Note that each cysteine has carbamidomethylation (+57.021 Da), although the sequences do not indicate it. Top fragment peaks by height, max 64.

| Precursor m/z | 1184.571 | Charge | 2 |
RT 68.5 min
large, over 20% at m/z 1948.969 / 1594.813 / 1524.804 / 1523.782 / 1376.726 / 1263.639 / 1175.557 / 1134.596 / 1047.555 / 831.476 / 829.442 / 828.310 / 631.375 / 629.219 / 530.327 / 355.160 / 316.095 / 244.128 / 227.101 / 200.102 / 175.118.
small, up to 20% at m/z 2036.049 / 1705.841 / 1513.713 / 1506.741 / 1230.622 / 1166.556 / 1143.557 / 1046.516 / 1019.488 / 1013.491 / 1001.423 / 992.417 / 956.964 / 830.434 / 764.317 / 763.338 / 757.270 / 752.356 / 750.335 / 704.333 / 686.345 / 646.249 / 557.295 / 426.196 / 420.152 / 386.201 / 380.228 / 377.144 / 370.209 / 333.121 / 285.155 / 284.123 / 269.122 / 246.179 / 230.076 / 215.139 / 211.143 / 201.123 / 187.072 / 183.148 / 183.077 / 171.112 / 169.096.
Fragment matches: 200.102: int QA, 201.123: int SI, 215.139: int IT, 227.101: int PE, 246.179: y2+, 269.122: b3-CH4SO+, 285.155: int GNI, 316.095: b3-NH3+, 333.121: b3+, 355.160: int PEQ, 386.201: int ITGN, 420.152: b4+, 426.196: int PEQA, 530.327: y5+, 629.219: b6-NH3+, 631.375: y6+, 646.249: b6+, 686.345: int PEQAFL, 757.270: b7-NH3+, 828.310: b8-NH3+, 831.476: y8+, 992.417: b9+, 1047.555: y10+, 1134.596: y11+, 1175.557: p-H2O++, 1263.639: y12+, 1376.726: y13+, 1506.741: y14-NH3+, 1523.782: y14+, 1594.813: y15+, 1705.841: y16-NH3+, 1948.969: y18+
Top candidate: QGM[+15.9949]SPEQAFLESSESITGNIVK (0.99)
Mods: oxidation on M3; Theoretical neutral mass: 2367.1264 Da; Bond coverage: 13 of 21; Neutral mass: 2367.127 Da; Order not fixed by the main ion series: Q1-M3, P5-E6, S13-E14, S15-I16, G18-I20, V21-K22

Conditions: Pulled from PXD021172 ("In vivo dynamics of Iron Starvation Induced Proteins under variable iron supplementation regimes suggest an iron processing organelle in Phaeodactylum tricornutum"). The biological source of the sample is Phaeodactylum tricornutum. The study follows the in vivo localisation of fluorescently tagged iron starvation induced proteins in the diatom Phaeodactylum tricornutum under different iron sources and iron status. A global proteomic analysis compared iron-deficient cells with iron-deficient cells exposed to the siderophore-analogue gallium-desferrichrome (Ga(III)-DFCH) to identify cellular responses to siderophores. Recorded for this sample: material: cells. The protease here was trypsin. Instrument for these spectra: Q Exactive Plus.